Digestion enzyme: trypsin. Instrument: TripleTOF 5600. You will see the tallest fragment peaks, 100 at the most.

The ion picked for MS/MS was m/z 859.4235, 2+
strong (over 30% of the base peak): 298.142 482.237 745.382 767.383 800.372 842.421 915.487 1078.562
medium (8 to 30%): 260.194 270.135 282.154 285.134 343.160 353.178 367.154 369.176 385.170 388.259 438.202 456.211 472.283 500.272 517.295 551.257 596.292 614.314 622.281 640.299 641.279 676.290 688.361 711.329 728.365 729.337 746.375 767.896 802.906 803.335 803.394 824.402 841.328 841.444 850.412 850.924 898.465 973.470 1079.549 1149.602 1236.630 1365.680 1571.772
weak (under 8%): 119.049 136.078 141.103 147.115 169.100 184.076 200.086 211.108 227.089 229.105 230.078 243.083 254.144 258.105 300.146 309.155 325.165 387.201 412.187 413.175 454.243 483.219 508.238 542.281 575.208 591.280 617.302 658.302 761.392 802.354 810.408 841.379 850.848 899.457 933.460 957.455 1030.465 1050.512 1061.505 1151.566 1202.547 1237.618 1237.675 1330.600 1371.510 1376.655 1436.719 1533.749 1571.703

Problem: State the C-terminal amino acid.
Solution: K, lysine.

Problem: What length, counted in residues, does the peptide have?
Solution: Residue count: 17.

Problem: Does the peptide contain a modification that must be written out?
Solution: Yes (acetylation on the N-terminus).

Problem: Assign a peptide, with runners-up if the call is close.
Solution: [Acetyl]-AAPAESAYGLGGNEQLK
Probability correct: 99%
Lower-ranked matches: -

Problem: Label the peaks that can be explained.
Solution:
- y1, 147.115
- y2, 260.194
- y3, 388.259
- y4, 517.295
- y6, 688.361
- y7, 745.382
- y9, 915.487
- y10, 1078.562
- y11, 1149.602
- y12, 1236.630
- y13, 1365.680
- y14, 1436.719
- y15, 1533.749
- y15++, 767.383
- y16++, 802.906
- b4, 353.178
- b5, 482.237
- b7, 640.299
- b10, 973.470
- b11, 1030.465
- b14, 1330.600
- b16, 1571.703
- y4-NH3, 500.272
- y5-NH3, 614.314
- y7-NH3, 728.365
- y8-NH3, 841.444
- y9-NH3, 898.465
- b6-H2O, 551.257
- b7-H2O, 622.281
- p-H2O++, 850.412
- p-NH3++, 850.924
- int. AP-CO, 141.103
- int. AP, 169.100
- int. PAE, 298.142
- int. PAESA, 456.211
- Imm-Y, 136.078

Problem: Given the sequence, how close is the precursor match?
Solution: The calculated m/z is 859.4232, so the error is +0.3 ppm.